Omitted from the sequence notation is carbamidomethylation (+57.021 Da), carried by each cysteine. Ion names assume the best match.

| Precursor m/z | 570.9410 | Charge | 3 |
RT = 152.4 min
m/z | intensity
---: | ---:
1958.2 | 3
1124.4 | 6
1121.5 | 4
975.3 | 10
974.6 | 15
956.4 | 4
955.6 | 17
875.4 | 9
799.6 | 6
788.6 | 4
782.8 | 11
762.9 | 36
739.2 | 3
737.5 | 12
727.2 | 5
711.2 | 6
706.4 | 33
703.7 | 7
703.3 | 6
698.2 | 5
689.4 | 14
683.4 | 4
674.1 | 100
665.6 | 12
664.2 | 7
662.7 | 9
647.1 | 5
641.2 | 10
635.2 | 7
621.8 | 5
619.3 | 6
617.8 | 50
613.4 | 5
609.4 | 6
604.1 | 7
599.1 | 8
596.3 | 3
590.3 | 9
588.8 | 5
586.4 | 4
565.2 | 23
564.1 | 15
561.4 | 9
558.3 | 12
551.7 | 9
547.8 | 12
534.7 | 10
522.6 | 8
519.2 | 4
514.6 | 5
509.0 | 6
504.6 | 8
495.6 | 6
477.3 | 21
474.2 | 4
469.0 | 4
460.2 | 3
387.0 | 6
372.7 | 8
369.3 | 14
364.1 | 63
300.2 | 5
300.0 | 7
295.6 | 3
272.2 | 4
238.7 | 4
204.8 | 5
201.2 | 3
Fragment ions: 364.1 [y_3] | 477.3 [y_4] | 590.3 [y_5] | 295.6 [y_5++] | 737.5 [y_6] | 504.6 [y_9++] | 599.1 [y_11++] | 662.7 [y_12++] | 706.4 [y_13++] | 762.9 [y_14++] | 300.2 [b_3] | 703.3 [b_7] | 875.4 [b_9] | 974.6 [b_10] | 1121.5 [b_11] | 617.8 [b_12++] | 674.1 [b_13++] | 782.8 [b_15++] | 460.2 [y_4-NH3] | 665.6 [b_13-H2O++] | 272.2 [a_3] | 369.3 [y_6++ or b_4-H2O] | 561.4 [b_11++ or y_10-H2O++] | 565.2 [prec-H2O+++]
Peptide: DALSQGMDGVFLLGCK (very high, 99%)
Formula: C73H119N19O24S2 | Calculated mass: 1709.8117 Da | Precursor mass error: -6.1 ppm | Matched intensity: 61% | Backbone bonds with an ion: 11 of 15 | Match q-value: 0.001 | Protein match: Quinone interacting membrane bound oxidoreductase, subunit B (qmoB, A0A975BTP3) | Location: 691-706 | Neutral mass: 1709.801 Da | Stretches of unproven order: D1-A2, G6-M7, D8-G9, G14-C15

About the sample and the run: Sample organism: Desulfonema magnum str. Montpellier. Cell pellets lysed in urea/thiourea buffer, reduced, alkylated, in-solution trypsin digest (1 µg); nanoLC trap-column with 25 cm C18 column, 240 min gradient; captive spray ESI, amaZon speed ETD ion trap, positive mode, top-20 MS/MS. Recorded for this sample: material: cells; medium: propionate; extract: whole-cell lysate, in-solution tryptic digest (shotgun). The proteins were cleaved with trypsin. Instrument of acquisition: Bruker Daltonics amaZon series. Fragment masses are of low resolution, good to about 0.5 m/z.